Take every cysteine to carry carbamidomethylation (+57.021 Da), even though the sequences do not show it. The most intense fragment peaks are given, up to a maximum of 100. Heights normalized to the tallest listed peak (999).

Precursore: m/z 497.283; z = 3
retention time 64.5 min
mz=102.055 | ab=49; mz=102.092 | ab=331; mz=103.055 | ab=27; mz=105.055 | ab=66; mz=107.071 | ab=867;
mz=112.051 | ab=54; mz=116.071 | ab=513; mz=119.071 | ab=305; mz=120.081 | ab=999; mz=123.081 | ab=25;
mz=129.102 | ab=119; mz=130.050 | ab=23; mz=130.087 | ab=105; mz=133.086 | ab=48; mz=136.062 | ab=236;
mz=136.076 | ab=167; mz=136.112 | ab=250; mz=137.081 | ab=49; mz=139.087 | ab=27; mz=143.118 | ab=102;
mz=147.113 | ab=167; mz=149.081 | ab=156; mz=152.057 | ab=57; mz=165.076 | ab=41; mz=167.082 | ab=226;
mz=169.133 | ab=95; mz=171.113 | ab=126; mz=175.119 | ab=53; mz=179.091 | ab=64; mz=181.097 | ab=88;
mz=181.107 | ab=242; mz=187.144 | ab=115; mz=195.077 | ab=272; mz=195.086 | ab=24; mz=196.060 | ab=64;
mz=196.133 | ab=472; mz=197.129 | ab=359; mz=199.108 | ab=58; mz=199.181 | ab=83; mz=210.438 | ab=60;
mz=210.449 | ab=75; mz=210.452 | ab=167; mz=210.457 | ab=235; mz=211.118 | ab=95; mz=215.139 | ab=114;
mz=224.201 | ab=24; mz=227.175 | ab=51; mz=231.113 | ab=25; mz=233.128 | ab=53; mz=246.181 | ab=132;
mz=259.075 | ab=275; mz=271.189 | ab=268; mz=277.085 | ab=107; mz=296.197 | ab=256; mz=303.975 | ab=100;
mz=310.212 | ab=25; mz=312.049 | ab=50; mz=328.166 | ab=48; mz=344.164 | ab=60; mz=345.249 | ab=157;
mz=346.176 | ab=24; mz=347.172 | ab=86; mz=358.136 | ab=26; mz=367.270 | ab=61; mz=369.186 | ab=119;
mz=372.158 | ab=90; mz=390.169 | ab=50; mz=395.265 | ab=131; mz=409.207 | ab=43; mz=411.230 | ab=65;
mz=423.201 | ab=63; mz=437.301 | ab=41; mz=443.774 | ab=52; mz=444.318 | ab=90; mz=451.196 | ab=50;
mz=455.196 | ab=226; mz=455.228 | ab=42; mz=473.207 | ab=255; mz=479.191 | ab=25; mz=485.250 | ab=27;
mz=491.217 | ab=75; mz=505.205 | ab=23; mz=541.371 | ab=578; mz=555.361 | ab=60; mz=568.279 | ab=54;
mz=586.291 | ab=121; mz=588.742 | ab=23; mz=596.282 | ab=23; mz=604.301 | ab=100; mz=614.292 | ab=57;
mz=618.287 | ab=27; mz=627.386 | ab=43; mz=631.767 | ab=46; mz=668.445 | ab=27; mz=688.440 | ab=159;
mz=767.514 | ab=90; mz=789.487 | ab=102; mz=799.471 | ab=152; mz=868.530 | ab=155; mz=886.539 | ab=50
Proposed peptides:
1. EM[Oxidation]LTLPTFPVVVK (confidence 0.99)
Mods: oxidation on M2; Elemental formula: C70H116N14O19S; Calculated monoisotopic mass: 1488.8262 Da; Explained intensity: 36%; Bond coverage: 11 of 12; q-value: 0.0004; Source protein: Synapsin-2 (Syn2, Q64332); Protein positions: 258-270; Taxon: Mus musculus; Residues the ladder does not order: E1-M2
Fragment ions: 102.055 = a1, 120.081 = imm(F), 129.102 = y1-H2O, 130.087 = y1-NH3, 147.113 = y1, 246.181 = y2, 259.075 = b2-H2O, 271.189 = y5++, 277.085 = b2, 296.197 = int(PVV), 328.166 = int(PTF-H2O), 345.249 = y3, 346.176 = int(PTF), 372.158 = b3-H2O, 390.169 = b3, 395.265 = int(PVVV), 443.774 = y8++, 444.318 = y4, 473.207 = b4-H2O, 491.217 = b4, 541.371 = y5, 586.291 = b5-H2O, 604.301 = b5, 688.440 = y6, 789.487 = y7, 868.530 = y8-H2O, 886.539 = y8

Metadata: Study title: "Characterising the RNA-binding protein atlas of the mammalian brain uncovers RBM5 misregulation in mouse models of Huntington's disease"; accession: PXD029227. Sampled organism(s): Mus musculus. The sample: material: brain hemisphere dissociated cells; genotype: wild type (R6/2 littermate); treatment: not cross-linked; extract: oligo(dT) pull-down of RNA-bound peptides; method: Q Exactive HF, C18 nanoLC, DDA. Protease used: trypsin. Which fragmentation method? HCD.